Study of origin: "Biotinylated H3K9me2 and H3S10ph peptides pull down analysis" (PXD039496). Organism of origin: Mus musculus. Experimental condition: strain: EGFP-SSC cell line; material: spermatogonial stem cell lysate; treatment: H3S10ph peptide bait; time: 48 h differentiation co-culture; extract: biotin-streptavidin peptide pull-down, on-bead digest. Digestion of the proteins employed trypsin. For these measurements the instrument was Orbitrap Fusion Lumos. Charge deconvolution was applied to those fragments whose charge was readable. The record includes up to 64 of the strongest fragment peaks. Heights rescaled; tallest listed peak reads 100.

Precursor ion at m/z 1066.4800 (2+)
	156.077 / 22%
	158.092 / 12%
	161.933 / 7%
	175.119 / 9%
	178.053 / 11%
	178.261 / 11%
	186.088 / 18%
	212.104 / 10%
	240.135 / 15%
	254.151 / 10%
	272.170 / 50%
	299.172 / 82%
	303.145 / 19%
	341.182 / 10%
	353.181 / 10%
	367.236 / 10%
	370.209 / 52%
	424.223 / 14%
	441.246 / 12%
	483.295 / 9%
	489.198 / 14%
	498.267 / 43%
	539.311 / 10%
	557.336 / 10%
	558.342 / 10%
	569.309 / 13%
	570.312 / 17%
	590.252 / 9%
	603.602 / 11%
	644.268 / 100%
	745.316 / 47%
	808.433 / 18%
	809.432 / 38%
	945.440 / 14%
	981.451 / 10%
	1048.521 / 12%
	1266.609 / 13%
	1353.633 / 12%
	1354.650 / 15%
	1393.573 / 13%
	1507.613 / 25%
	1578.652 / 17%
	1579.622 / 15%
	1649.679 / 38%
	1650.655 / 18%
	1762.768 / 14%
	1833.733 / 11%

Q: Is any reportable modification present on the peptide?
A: Yes, the peptide is modified: carbamidomethylation on C9 and carbamidomethylation on C10.

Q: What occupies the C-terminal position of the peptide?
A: H (histidine).

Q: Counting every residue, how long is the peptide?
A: It contains 19 residues.

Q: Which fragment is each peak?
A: y1 +H = 156.077 | y2 +F = 303.145 | y5 +PDE = 644.268 | y6 +T = 745.316 | y8 +SI = 945.440 | y11 +C(cam)C(cam)Q = 1393.573 | y12 +N = 1507.613 | y13 +A = 1578.652 | y14 +A = 1649.679 | y15 +I = 1762.768 | b2 +NA = 186.088 | b3 +L = 299.172 | b4 +A = 370.209 | b5 +I = 483.295 | b4-NH3 = 353.181 | a2 = 158.092 | internal PDEF = 489.198

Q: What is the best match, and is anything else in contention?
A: NALAIAANC(cam)C(cam)QSITPDEFH
ID confidence: 99%